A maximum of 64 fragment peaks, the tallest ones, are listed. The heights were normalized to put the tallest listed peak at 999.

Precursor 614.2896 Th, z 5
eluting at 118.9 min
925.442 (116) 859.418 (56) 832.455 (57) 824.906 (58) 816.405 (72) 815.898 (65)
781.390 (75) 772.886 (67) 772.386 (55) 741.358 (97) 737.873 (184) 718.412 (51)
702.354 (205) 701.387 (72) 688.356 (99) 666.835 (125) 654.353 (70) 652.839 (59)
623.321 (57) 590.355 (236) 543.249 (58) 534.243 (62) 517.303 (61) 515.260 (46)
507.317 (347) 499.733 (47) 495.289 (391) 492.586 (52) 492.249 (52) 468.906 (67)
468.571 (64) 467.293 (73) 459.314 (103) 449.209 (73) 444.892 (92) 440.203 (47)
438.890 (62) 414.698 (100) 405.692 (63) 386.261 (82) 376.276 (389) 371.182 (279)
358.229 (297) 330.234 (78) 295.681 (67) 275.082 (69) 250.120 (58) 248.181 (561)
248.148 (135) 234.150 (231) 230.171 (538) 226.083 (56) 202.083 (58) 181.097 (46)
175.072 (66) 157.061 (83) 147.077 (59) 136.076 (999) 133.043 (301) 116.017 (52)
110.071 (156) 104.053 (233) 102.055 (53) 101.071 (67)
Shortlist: unidentified
Measured neutral mass: 3066.412 Da

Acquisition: Organism(s): Mus musculus. The study asks how a stem-loop in the 5' UTR of mouse Hoxa9 mRNA recruits ribosomes through rRNA expansion segment ES9S. RNA-protein complexes were pulled down with 4xS1m-aptamer fusion RNAs (Hoxa9 elements P3 and P4 in C3H/10T1/2 cell lysate; Hoxa9 IRES180 and an unrelated viral IRES in E11.5 embryo lysate) against an aptamer-only control, and quantified by TMT 6plex. The digesting enzyme was trypsin. Acquired on LTQ Orbitrap Elite with HCD.